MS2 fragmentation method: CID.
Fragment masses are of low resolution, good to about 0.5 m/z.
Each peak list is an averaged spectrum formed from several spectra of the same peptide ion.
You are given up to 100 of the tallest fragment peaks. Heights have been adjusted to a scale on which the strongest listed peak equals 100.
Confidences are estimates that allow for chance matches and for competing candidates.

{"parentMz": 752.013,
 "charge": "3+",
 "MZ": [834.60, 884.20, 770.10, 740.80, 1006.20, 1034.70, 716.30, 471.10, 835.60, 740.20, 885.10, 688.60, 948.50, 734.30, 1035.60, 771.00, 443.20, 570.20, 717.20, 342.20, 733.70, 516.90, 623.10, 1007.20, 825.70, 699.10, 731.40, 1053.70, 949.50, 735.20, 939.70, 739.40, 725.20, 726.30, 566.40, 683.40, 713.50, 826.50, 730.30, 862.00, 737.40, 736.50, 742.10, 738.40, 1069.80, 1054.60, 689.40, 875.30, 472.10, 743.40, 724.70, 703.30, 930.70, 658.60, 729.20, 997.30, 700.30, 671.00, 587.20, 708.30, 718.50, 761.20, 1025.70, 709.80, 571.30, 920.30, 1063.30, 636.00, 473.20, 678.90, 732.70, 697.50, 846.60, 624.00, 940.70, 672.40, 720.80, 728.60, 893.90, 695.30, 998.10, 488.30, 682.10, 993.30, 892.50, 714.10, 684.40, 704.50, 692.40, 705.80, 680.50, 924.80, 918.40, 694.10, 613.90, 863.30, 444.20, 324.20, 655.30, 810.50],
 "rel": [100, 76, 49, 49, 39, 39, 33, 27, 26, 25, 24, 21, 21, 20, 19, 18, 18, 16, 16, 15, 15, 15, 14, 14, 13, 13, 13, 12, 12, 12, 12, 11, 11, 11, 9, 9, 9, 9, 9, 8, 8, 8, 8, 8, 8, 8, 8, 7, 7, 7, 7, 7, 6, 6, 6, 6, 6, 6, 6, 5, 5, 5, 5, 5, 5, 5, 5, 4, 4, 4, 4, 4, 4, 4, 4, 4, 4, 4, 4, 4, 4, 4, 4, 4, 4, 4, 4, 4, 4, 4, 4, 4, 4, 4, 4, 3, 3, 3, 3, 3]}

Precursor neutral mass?
By the relation M = (m/z − 1.00728) × 3, M is 2253.017 Da.

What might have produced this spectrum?
WGDEVEYMLVSFDHENRK - 99%

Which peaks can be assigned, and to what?
- y5, 683.40
- y8²⁺, 516.90
- y9²⁺, 566.40
- y10²⁺, 623.10
- y11²⁺, 688.60
- y12²⁺, 770.10
- y13²⁺, 834.60
- y14²⁺, 884.20
- y15²⁺, 948.50
- y16²⁺, 1006.20
- y17²⁺, 1034.70
- b4, 488.30
- b5, 587.20
- b6, 716.30
- y5 isotope, 684.40
- b6 isotope, 717.20

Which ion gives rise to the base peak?
For m/z 834.60, the assignment is y13²⁺: the last 13 residues (EYMLVSFDHENRK), charge 2+.

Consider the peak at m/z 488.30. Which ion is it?
m/z 488.30 is identified as b4, representing the first 4 residues (WGDE), charge 1+.